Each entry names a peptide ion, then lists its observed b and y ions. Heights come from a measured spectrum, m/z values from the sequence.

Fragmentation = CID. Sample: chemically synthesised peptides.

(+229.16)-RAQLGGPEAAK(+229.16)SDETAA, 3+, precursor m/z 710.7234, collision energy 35
MZ = 378.24, intensity = 8, ion = b5++
MZ = 406.75, intensity = 23, ion = b6++
MZ = 455.28, intensity = 23, ion = b7++
MZ = 506.21, intensity = 46, ion = y5
MZ = 511.27, intensity = 8, ion = y8++
MZ = 519.80, intensity = 100, ion = b8++
MZ = 555.32, intensity = 62, ion = b9++
MZ = 585.37, intensity = 8, ion = b3
MZ = 590.84, intensity = 31, ion = b10++
MZ = 698.45, intensity = 23, ion = b4
MZ = 755.47, intensity = 31, ion = b5
MZ = 769.46, intensity = 77, ion = b11++
MZ = 812.49, intensity = 31, ion = b6
MZ = 870.49, intensity = 92, ion = b13++
MZ = 935.02, intensity = 69, ion = b14++
MZ = 950.50, intensity = 31, ion = y7
MZ = 985.54, intensity = 38, ion = b15++
MZ = 1021.54, intensity = 38, ion = y8
MZ = 1038.59, intensity = 15, ion = b8
MZ = 1092.57, intensity = 31, ion = y9

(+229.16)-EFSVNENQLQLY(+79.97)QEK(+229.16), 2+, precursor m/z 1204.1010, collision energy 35
MZ = 359.21, intensity = 18, ion = b1
MZ = 376.28, intensity = 41, ion = y1
MZ = 505.32, intensity = 27, ion = y2
MZ = 506.28, intensity = 41, ion = b2
MZ = 593.31, intensity = 49, ion = b3
MZ = 615.82, intensity = 7, ion = y7++
MZ = 633.38, intensity = 38, ion = y3
MZ = 692.38, intensity = 54, ion = b4
MZ = 801.39, intensity = 2, ion = y10++
MZ = 806.42, intensity = 63, ion = b5
MZ = 858.41, intensity = 12, ion = y11++
MZ = 876.41, intensity = 81, ion = y4
MZ = 907.95, intensity = 12, ion = y12++
MZ = 935.47, intensity = 88, ion = b6
MZ = 989.49, intensity = 81, ion = y5
MZ = 1025.00, intensity = 4, ion = y14++
MZ = 1049.51, intensity = 61, ion = b7
MZ = 1117.55, intensity = 19, ion = y6
MZ = 1177.57, intensity = 100, ion = b8
MZ = 1230.63, intensity = 65, ion = y7
MZ = 1290.65, intensity = 82, ion = b9
MZ = 1358.69, intensity = 5, ion = y8
MZ = 1418.71, intensity = 73, ion = b10
MZ = 1472.73, intensity = 62, ion = y9
MZ = 1531.80, intensity = 55, ion = b11
MZ = 1601.78, intensity = 14, ion = y10
MZ = 1715.82, intensity = 58, ion = y11
MZ = 1774.83, intensity = 22, ion = b12
MZ = 1814.89, intensity = 17, ion = y12
MZ = 1901.92, intensity = 21, ion = y13
MZ = 1902.88, intensity = 22, ion = b13

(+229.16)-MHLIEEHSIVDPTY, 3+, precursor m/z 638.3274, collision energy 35
MZ = 182.08, intensity = 2, ion = y1
MZ = 283.13, intensity = 3, ion = y2
MZ = 362.72, intensity = 2, ion = b4++
MZ = 380.18, intensity = 16, ion = y3
MZ = 427.24, intensity = 1, ion = b5++
MZ = 491.77, intensity = 2, ion = b6++
MZ = 495.21, intensity = 14, ion = y4
MZ = 498.27, intensity = 2, ion = b2
MZ = 560.29, intensity = 6, ion = b7++
MZ = 594.28, intensity = 4, ion = y5
MZ = 595.27, intensity = 2, ion = y10++
MZ = 603.81, intensity = 3, ion = b8++
MZ = 611.35, intensity = 2, ion = b3
MZ = 651.81, intensity = 9, ion = y11++
MZ = 660.35, intensity = 11, ion = b9++
MZ = 709.89, intensity = 88, ion = b10++
MZ = 724.44, intensity = 1, ion = b4
MZ = 767.40, intensity = 93, ion = b11++
MZ = 776.89, intensity = 1, ion = y13++
MZ = 815.93, intensity = 13, ion = b12++
MZ = 853.48, intensity = 3, ion = b5
MZ = 866.45, intensity = 100, ion = b13++
MZ = 982.52, intensity = 1, ion = b6
MZ = 1206.61, intensity = 10, ion = b8

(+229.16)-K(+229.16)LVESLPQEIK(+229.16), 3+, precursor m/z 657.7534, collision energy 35
MZ = 294.22, intensity = 3, ion = b1++
MZ = 350.76, intensity = 5, ion = b2++
MZ = 376.28, intensity = 20, ion = y1
MZ = 400.29, intensity = 13, ion = b3++
MZ = 422.26, intensity = 40, ion = y5++
MZ = 464.82, intensity = 32, ion = b4++
MZ = 478.80, intensity = 2, ion = y6++
MZ = 489.36, intensity = 23, ion = y2
MZ = 508.33, intensity = 60, ion = b5++
MZ = 564.87, intensity = 74, ion = b6++
MZ = 587.43, intensity = 2, ion = b1
MZ = 613.40, intensity = 4, ion = b7++
MZ = 618.40, intensity = 26, ion = y3
MZ = 677.43, intensity = 7, ion = b8++
MZ = 700.51, intensity = 1, ion = b2
MZ = 741.95, intensity = 28, ion = b9++
MZ = 746.46, intensity = 10, ion = y4
MZ = 798.49, intensity = 9, ion = b10++
MZ = 799.58, intensity = 4, ion = b3
MZ = 843.51, intensity = 100, ion = y5
MZ = 928.62, intensity = 4, ion = b4
MZ = 956.60, intensity = 3, ion = y6
MZ = 1015.66, intensity = 8, ion = b5
MZ = 1043.63, intensity = 5, ion = y7
MZ = 1128.74, intensity = 26, ion = b6
MZ = 1172.67, intensity = 3, ion = y8

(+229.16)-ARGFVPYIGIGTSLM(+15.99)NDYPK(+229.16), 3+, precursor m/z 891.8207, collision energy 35
MZ = 376.28, intensity = 26, ion = y1
MZ = 380.74, intensity = 4, ion = b5++
MZ = 429.26, intensity = 2, ion = b6++
MZ = 433.23, intensity = 2, ion = y5++
MZ = 473.33, intensity = 79, ion = y2
MZ = 506.75, intensity = 4, ion = y6++
MZ = 510.80, intensity = 5, ion = b7++
MZ = 563.29, intensity = 4, ion = y7++
MZ = 567.34, intensity = 14, ion = b8++
MZ = 595.85, intensity = 30, ion = b9++
MZ = 606.81, intensity = 7, ion = y8++
MZ = 636.39, intensity = 49, ion = y3
MZ = 652.39, intensity = 33, ion = b10++
MZ = 661.40, intensity = 4, ion = b4
MZ = 680.90, intensity = 23, ion = b11++
MZ = 685.84, intensity = 5, ion = y10++
MZ = 731.42, intensity = 23, ion = b12++
MZ = 742.39, intensity = 4, ion = y11++
MZ = 751.42, intensity = 16, ion = y4
MZ = 760.47, intensity = 35, ion = b5
MZ = 770.90, intensity = 12, ion = y12++
MZ = 774.94, intensity = 23, ion = b13++
MZ = 827.44, intensity = 12, ion = y13++
MZ = 831.48, intensity = 30, ion = b14++
MZ = 857.52, intensity = 5, ion = b6
MZ = 865.46, intensity = 54, ion = y5
MZ = 905.00, intensity = 19, ion = b15++
MZ = 957.50, intensity = 16, ion = y15++
MZ = 962.02, intensity = 25, ion = b16++
MZ = 1007.03, intensity = 4, ion = y16++
MZ = 1012.50, intensity = 25, ion = y6
MZ = 1019.54, intensity = 82, ion = b17++
MZ = 1020.58, intensity = 19, ion = b7
MZ = 1080.57, intensity = 4, ion = y17++
MZ = 1101.07, intensity = 100, ion = b18++
MZ = 1109.08, intensity = 5, ion = y18++
MZ = 1125.58, intensity = 12, ion = y7
MZ = 1133.67, intensity = 18, ion = b8
MZ = 1149.59, intensity = 11, ion = b19++
MZ = 1190.69, intensity = 9, ion = b9
MZ = 1212.61, intensity = 12, ion = y8
MZ = 1303.77, intensity = 14, ion = b10
MZ = 1313.66, intensity = 5, ion = y9
MZ = 1360.79, intensity = 7, ion = b11
MZ = 1370.68, intensity = 12, ion = y10
MZ = 1461.84, intensity = 5, ion = b12
MZ = 1540.79, intensity = 5, ion = y12
MZ = 1548.87, intensity = 4, ion = b13
MZ = 1661.96, intensity = 4, ion = b14

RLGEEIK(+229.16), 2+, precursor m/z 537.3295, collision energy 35
MZ = 270.19, intensity = 11, ion = b2
MZ = 327.21, intensity = 3, ion = b3
MZ = 376.28, intensity = 68, ion = y1
MZ = 456.26, intensity = 58, ion = b4
MZ = 459.28, intensity = 8, ion = y6++
MZ = 489.36, intensity = 95, ion = y2
MZ = 585.30, intensity = 63, ion = b5
MZ = 618.40, intensity = 71, ion = y3
MZ = 698.38, intensity = 26, ion = b6
MZ = 747.45, intensity = 5, ion = y4
MZ = 804.47, intensity = 32, ion = y5
MZ = 917.55, intensity = 100, ion = y6

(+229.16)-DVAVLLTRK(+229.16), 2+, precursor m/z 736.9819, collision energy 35
MZ = 345.20, intensity = 29, ion = b1
MZ = 376.28, intensity = 63, ion = y1
MZ = 430.30, intensity = 3, ion = y5++
MZ = 444.27, intensity = 12, ion = b2
MZ = 479.83, intensity = 2, ion = y6++
MZ = 515.30, intensity = 19, ion = b3
MZ = 532.38, intensity = 3, ion = y2
MZ = 549.35, intensity = 6, ion = b8++
MZ = 564.89, intensity = 100, ion = y8++
MZ = 614.37, intensity = 18, ion = b4
MZ = 633.42, intensity = 7, ion = y3
MZ = 727.46, intensity = 83, ion = b5
MZ = 746.51, intensity = 10, ion = y4
MZ = 840.54, intensity = 8, ion = b6
MZ = 859.59, intensity = 20, ion = y5
MZ = 941.59, intensity = 8, ion = b7
MZ = 958.66, intensity = 10, ion = y6
MZ = 1029.70, intensity = 15, ion = y7
MZ = 1097.69, intensity = 13, ion = b8
MZ = 1128.77, intensity = 15, ion = y8

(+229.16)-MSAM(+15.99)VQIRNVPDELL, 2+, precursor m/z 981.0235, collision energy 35
MZ = 586.31, intensity = 15, ion = y5
MZ = 688.37, intensity = 23, ion = b10++
MZ = 794.41, intensity = 100, ion = b12++
MZ = 858.93, intensity = 23, ion = b13++
MZ = 893.44, intensity = 8, ion = b6
MZ = 915.48, intensity = 54, ion = b14++
MZ = 955.52, intensity = 8, ion = y8
MZ = 1196.66, intensity = 8, ion = y10
MZ = 1295.73, intensity = 8, ion = y11
MZ = 1375.74, intensity = 15, ion = b10

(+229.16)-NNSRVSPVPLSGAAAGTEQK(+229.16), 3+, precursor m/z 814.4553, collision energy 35
MZ = 344.21, intensity = 2, ion = b1
MZ = 351.20, intensity = 3, ion = b4++
MZ = 376.28, intensity = 16, ion = y1
MZ = 431.75, intensity = 1, ion = y6++
MZ = 444.25, intensity = 3, ion = b6++
MZ = 458.26, intensity = 3, ion = b2
MZ = 467.26, intensity = 1, ion = y7++
MZ = 492.77, intensity = 2, ion = b7++
MZ = 504.33, intensity = 24, ion = y2
MZ = 542.31, intensity = 22, ion = b8++
MZ = 545.29, intensity = 2, ion = b3
MZ = 574.81, intensity = 1, ion = y10++
MZ = 590.84, intensity = 13, ion = b9++
MZ = 631.35, intensity = 2, ion = y11++
MZ = 633.38, intensity = 29, ion = y3
MZ = 647.38, intensity = 28, ion = b10++
MZ = 679.88, intensity = 10, ion = y12++
MZ = 690.89, intensity = 26, ion = b11++
MZ = 701.39, intensity = 3, ion = b4
MZ = 719.40, intensity = 32, ion = b12++
MZ = 729.41, intensity = 1, ion = y13++
MZ = 734.42, intensity = 19, ion = y4
MZ = 754.92, intensity = 55, ion = b13++
MZ = 777.94, intensity = 4, ion = y14++
MZ = 790.44, intensity = 100, ion = b14++
MZ = 791.45, intensity = 84, ion = y5
MZ = 800.46, intensity = 5, ion = b5
MZ = 825.96, intensity = 46, ion = b15++
MZ = 854.47, intensity = 15, ion = b16++
MZ = 862.48, intensity = 42, ion = y6
MZ = 870.99, intensity = 6, ion = y16++
MZ = 887.49, intensity = 5, ion = b6
MZ = 904.99, intensity = 21, ion = b17++
MZ = 933.52, intensity = 26, ion = y7
MZ = 949.04, intensity = 2, ion = y17++
MZ = 969.52, intensity = 17, ion = b18++
MZ = 984.54, intensity = 1, ion = b7
MZ = 992.55, intensity = 3, ion = y18++
MZ = 1004.56, intensity = 6, ion = y8
MZ = 1033.55, intensity = 9, ion = b19++
MZ = 1049.58, intensity = 11, ion = y19++
MZ = 1061.58, intensity = 13, ion = y9
MZ = 1083.61, intensity = 31, ion = b8
MZ = 1148.61, intensity = 16, ion = y10
MZ = 1180.66, intensity = 1, ion = b9
MZ = 1261.69, intensity = 2, ion = y11
MZ = 1293.75, intensity = 5, ion = b10
MZ = 1358.75, intensity = 10, ion = y12
MZ = 1380.78, intensity = 2, ion = b11
MZ = 1437.80, intensity = 2, ion = b12
MZ = 1508.84, intensity = 3, ion = b13
MZ = 1579.88, intensity = 2, ion = b14

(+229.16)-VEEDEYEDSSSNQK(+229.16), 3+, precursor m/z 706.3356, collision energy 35
MZ = 252.67, intensity = 2, ion = y2++
MZ = 309.69, intensity = 7, ion = y3++
MZ = 329.24, intensity = 8, ion = b1
MZ = 353.21, intensity = 5, ion = y4++
MZ = 376.28, intensity = 100, ion = y1
MZ = 396.72, intensity = 7, ion = y5++
MZ = 440.24, intensity = 10, ion = y6++
MZ = 458.28, intensity = 5, ion = b2
MZ = 504.33, intensity = 59, ion = y2
MZ = 587.32, intensity = 8, ion = b3
MZ = 618.38, intensity = 51, ion = y3
MZ = 643.81, intensity = 8, ion = y9++
MZ = 765.84, intensity = 3, ion = y11++
MZ = 792.44, intensity = 17, ion = y5
MZ = 830.36, intensity = 7, ion = y12++
MZ = 831.39, intensity = 71, ion = b5
MZ = 879.47, intensity = 7, ion = y6
MZ = 894.88, intensity = 2, ion = y13++
MZ = 994.50, intensity = 58, ion = y7
MZ = 1123.54, intensity = 34, ion = y8
MZ = 1238.53, intensity = 20, ion = b8
MZ = 1325.56, intensity = 14, ion = b9
MZ = 1412.59, intensity = 7, ion = b10
MZ = 1499.62, intensity = 3, ion = b11